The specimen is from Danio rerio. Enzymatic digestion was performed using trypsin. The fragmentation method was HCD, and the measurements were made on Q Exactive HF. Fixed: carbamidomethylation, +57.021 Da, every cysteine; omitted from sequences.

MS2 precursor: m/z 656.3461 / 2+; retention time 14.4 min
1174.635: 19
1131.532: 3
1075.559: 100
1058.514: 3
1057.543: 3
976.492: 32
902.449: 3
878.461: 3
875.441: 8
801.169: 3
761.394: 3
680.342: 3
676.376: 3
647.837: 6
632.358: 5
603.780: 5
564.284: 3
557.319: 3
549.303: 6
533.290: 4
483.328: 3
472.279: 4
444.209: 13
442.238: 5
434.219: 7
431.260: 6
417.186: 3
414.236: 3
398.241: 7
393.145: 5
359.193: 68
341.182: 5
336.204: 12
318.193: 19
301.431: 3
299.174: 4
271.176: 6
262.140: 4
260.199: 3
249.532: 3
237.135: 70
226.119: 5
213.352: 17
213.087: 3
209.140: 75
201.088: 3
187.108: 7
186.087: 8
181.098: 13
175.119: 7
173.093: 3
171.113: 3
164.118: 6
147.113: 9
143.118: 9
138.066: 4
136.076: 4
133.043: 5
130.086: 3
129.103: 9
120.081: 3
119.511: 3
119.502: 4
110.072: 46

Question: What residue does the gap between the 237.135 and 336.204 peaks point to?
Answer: Subtraction gives 99.069, which matches the residue mass of valine (V) (99.068).

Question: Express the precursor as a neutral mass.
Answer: The m/z less the proton mass (1.00728), all multiplied by 2, is 1310.678 Da.

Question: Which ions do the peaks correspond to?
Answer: [(175.119, "y1 +R"), (434.219, "y3 +MQ"), (533.290, "y4 +V"), (632.358, "y5 +V"), (761.394, "y6 +E"), (875.441, "y7 +N"), (976.492, "y8 +T"), (1075.559, "y9 +V"), (1174.635, "y10 +V"), (237.135, "b2 +HV"), (336.204, "b3 +V"), (680.342, "b6 +TNE"), (1057.543, "y9-H2O"), (318.193, "b3-H2O"), (209.140, "a2"), (647.837, "prec-NH3^2+"), (414.236, "internal VVTN"), (444.209, "internal VTNE"), (110.072, "imm(H)")]

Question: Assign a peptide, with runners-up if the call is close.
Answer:
* HVVTNEVVMQR (confidence 0.99)